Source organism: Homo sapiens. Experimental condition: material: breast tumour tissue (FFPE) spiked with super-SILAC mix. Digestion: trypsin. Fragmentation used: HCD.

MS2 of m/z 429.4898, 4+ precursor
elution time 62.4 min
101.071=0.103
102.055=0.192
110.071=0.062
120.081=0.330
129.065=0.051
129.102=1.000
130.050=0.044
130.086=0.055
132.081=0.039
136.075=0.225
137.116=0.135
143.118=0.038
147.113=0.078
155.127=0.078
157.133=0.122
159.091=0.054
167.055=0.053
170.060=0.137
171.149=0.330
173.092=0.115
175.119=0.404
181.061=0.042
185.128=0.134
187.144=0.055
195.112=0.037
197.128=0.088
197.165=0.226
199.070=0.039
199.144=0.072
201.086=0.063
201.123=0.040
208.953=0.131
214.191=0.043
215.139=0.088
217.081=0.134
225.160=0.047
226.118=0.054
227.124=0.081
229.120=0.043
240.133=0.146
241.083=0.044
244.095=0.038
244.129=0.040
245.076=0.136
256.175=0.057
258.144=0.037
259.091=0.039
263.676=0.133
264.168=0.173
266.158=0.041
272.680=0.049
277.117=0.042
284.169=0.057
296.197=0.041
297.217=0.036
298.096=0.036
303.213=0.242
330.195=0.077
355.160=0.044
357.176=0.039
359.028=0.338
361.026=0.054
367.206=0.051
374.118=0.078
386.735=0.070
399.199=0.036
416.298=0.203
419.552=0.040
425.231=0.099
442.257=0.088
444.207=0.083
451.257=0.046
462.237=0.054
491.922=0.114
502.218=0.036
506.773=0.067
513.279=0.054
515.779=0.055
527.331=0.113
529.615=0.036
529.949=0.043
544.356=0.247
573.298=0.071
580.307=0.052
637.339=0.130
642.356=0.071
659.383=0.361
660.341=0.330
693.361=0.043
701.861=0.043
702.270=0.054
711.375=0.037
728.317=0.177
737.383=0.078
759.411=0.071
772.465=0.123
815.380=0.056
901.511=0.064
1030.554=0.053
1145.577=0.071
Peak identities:
* 175.119 = y1 +R
* 303.213 = y2 +K
* 416.298 = y3 +L
* 544.356 = y4 +Q
* 272.680 = y4++
* 659.383 = y5 +D
* 330.195 = y5++
* 772.465 = y6 +L
* 386.735 = y6++
* 901.511 = y7 +E
* 451.257 = y7++
* 1030.554 = y8 +E
* 515.779 = y8++
* 1145.577 = y9 +D
* 573.298 = y9++
* 637.339 = y10++ +K
* 425.231 = y10+++
* 701.861 = y11++ +E
* 737.383 = y12++ +A
* 491.922 = y12+++
* 529.615 = y13+++ +I
* 527.331 = y4-NH3
* 264.168 = y4-NH3++
* 642.356 = y5-NH3
* 442.257 = y7-H2O++
* 506.773 = y8-H2O++
* 225.160 = b2-NH3
* 296.197 = b3-NH3
* 214.191 = a2
* 357.176 = LDQ internal
* 374.118 = DEE internal
* 444.207 = AEKD internal
* 101.071 = imm Q
* 102.055 = imm E
* 529.949 = y13+++ isotope
Leading candidate: KIAEKDEELDQLKR
Est. probability: 50%
Competing matches: KIAEKDEEIDQLKR (confidence 50%)